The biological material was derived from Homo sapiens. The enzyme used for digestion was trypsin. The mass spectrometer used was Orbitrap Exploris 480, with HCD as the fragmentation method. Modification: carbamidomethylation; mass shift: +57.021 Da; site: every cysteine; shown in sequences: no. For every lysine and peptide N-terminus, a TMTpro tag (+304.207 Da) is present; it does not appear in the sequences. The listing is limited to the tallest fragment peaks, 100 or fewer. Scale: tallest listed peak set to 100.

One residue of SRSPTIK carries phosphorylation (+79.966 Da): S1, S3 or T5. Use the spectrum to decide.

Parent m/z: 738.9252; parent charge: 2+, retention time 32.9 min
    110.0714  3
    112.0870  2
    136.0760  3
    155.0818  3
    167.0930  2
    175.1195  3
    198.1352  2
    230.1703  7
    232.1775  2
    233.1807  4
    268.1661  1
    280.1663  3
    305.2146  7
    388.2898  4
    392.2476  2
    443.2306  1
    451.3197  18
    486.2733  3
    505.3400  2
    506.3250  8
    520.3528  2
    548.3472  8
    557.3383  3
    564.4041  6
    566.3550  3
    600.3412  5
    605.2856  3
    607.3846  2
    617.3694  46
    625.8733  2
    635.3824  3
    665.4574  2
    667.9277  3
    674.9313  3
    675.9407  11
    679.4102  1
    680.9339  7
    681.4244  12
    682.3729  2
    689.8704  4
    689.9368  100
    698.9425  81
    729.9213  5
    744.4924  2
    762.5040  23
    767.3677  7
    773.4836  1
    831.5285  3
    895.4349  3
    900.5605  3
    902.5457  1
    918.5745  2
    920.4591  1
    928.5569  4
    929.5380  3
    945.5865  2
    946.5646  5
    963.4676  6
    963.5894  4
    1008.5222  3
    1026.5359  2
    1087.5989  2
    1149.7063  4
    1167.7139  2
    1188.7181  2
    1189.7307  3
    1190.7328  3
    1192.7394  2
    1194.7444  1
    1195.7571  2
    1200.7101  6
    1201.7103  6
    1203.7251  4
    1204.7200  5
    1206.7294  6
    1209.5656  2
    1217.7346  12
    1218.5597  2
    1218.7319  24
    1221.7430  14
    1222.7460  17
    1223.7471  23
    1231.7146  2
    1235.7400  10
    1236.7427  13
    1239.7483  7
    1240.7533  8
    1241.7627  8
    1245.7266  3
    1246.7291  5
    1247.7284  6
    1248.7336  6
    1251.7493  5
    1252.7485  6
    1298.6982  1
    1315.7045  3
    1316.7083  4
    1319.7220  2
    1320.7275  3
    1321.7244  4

ion(s): b1 at 392.2476 and b2 at 548.3472 | fits: S3 | does not fit: S1. Evidence: y3 at 665.4574 and y4 at 762.5040. Fits S3. Does not fit T5. The modification is located at S3, i.e. SRS[+79.9663]PTIK.

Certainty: 99%
Peak identities: 451.3197 -> y1; 564.4041 -> y2; 665.4574 -> y3; 762.5040 -> y4; 392.2476 -> b1; 548.3472 -> b2; 1026.5359 -> b6; 744.4924 -> y4-H2O; 831.5285 -> y5-H3PO4; 617.3694 -> b3-H3PO4; 895.4349 -> b5-H2O; 928.5569 -> b6-H3PO4; 1008.5222 -> b6-H2O; 520.3528 -> a2; 689.9368 -> p-H3PO4++; 729.9213 -> p-H2O++; 112.0870 -> imm(R-NH3); 305.2146 -> intact tag